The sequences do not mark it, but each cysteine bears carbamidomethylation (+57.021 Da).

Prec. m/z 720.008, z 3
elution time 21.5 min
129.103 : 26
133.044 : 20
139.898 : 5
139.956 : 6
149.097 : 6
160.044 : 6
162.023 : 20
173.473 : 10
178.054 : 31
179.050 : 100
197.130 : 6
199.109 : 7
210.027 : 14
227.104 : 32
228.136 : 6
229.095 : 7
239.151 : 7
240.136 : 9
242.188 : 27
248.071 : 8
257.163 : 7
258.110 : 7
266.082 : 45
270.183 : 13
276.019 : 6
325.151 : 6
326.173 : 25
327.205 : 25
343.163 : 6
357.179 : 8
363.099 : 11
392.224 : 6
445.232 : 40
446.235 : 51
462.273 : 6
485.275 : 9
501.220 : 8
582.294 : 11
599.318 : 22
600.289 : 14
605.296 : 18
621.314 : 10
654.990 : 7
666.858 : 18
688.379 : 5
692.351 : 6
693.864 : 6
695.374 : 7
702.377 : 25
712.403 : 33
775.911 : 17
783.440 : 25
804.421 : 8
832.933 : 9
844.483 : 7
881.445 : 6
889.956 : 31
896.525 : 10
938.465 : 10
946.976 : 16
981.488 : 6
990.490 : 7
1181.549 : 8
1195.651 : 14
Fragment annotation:
  133.044 imm C(cam)
  179.050 y1
  228.136 internal NI
  229.095 internal NN
  239.151 b2-H2O
  240.136 b2-NH3
  248.071 y2-H2O
  257.163 b2
  258.110 internal QE
  266.082 y2
  325.151 internal EVN-H2O
  327.205 internal VNI
  343.163 internal EVN
  357.179 internal QEV
  363.099 y3-NH3
  392.224 b7 2+
  485.275 b4
  582.294 b5-NH3
  599.318 b5
  666.858 b12 2+
  693.864 b13-NH3 2+
  695.374 b6-NH3
  702.377 b13 2+
  712.403 b6
  775.911 b14 2+
  783.440 b7
  804.421 b15 2+
  832.933 b16 2+
  881.445 b17-NH3 2+
  889.956 b17 2+
  896.525 b8
  938.465 b18-NH3 2+
  946.976 b18 2+
  981.488 b19-H2O 2+
  990.490 b19 2+
  1195.651 b11
Sequence: KQEVNIALNNAHAFGGNNSC - 99%
Modified residues: only the fixed ones
Intensity explained: 58%
Bond coverage: 15 of 19
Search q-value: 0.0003
Protein match: 3-oxoacyl-[acyl-carrier-protein] synthase 2 (fabF, Q1Q2X4)
Location: 379-398
Measured neutral mass: 2157.002 Da
Peptide ends: one end was not made by the enzyme

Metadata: The biological source of the sample is Candidatus Kuenenia stuttgartensis. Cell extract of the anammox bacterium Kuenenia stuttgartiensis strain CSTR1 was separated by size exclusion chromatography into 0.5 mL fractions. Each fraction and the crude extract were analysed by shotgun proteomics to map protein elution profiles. Experimental condition: run type: fraction series; strain: CSTR1; material: cell extract; extract: size exclusion fraction F17 (0.5 mL); fraction: F17. Proteolytic enzyme: trypsin. The instrument in this experiment was Orbitrap Fusion; ions were fragmented by HCD.